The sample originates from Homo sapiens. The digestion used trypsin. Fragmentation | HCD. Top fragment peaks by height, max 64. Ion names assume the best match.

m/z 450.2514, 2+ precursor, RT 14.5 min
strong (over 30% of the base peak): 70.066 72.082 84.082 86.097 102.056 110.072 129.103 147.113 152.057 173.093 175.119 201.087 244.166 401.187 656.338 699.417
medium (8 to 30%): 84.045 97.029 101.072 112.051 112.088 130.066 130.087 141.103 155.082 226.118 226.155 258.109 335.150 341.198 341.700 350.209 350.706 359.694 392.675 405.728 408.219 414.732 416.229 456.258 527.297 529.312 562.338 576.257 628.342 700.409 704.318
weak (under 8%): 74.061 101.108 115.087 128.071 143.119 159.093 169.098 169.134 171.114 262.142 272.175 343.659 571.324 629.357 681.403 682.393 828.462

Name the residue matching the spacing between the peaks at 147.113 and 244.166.
The step is 97.053; proline (P) has residue mass 97.053 and matches it.

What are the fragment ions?
147.113	y_1 +K
244.166	y_2 +P
529.312	y_4 +RE
699.417	y_6 +GI
350.209	y_6²⁺
828.462	y_7 +E
414.732	y_7²⁺
201.087	b_2 +AE
258.109	b_3 +G
527.297	b_5 +IR
656.338	b_6 +E
129.103	y_1-H2O
130.087	y_1-NH3
226.155	y_2-H2O
681.403	y_6-H2O
682.393	y_6-NH3
341.700	y_6-NH3²⁺
405.728	y_7-H2O²⁺
173.093	a_2
628.342	a_6
143.119	int. GI-CO
171.114	int. GI
456.258	int. EGIR
70.066	P immonium
84.045	E-H2O immonium
84.082	K-NH3 immonium
86.097	L/I immonium
101.108	K immonium
102.056	E immonium
112.088	R-NH3 immonium

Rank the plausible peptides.
AEGIREPK - 0.99

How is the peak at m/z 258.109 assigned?
At m/z 258.109 the ion is b_3, which denotes the first 3 residues (AEG), charge 1+.

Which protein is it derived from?
28S rRNA (cytosine(4447)-C(5))-methyltransferase (NOP2, P46087), residues 686 to 693.

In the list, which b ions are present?
b2, b3, b5 and b6.

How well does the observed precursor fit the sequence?
The deviation from the calculated m/z of 450.2509 is +1.1 ppm.